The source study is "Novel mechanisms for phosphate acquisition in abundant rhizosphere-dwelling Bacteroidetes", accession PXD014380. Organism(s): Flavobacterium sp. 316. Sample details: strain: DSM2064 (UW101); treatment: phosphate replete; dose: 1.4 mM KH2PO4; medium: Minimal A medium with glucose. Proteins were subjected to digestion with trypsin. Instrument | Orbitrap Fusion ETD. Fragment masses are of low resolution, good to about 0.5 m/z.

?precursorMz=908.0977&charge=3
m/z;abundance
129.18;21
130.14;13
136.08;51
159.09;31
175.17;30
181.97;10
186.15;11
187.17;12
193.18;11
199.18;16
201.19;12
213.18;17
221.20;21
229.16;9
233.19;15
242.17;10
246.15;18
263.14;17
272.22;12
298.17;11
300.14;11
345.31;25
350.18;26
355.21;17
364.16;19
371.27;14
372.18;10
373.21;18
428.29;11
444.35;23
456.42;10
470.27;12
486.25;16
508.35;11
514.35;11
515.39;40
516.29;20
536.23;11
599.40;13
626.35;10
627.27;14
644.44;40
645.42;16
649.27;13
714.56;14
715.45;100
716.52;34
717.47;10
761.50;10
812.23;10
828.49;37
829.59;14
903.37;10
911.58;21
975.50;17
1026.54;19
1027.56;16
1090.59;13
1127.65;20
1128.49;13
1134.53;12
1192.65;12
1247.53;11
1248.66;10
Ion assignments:
175.17	y1 +R
246.15	y2 +A
345.31	y3 +V
444.35	y4 +V
515.39	y5 +A
644.44	y6 +E
715.45	y7 +A
828.49	y8 +I
1090.59	y10 +DM(+15.99)
221.20	b2 +YG
350.18	b3 +E
536.23	b4 +W
649.27	b5 +L
1134.53	b9
1247.53	b10 +I
229.16	y2-NH3
193.18	a2
975.50	y9 or a8
136.08	imm. Y
159.09	imm. W
645.42	y6 isotope
716.52	y7 isotope
829.59	y8 isotope
1248.66	b10 isotope
Putative IDs: {"YGEWLGC(+57.02)HMIGAGVTDM(+15.99)IAEAVVAR": "99%"}
PTMs: carbamidomethylation on C7 and oxidation on M17
Elemental formula: C118H184N32O36S3
Monoisotopic mass: 2721.2713 Da
Matched intensity: 53%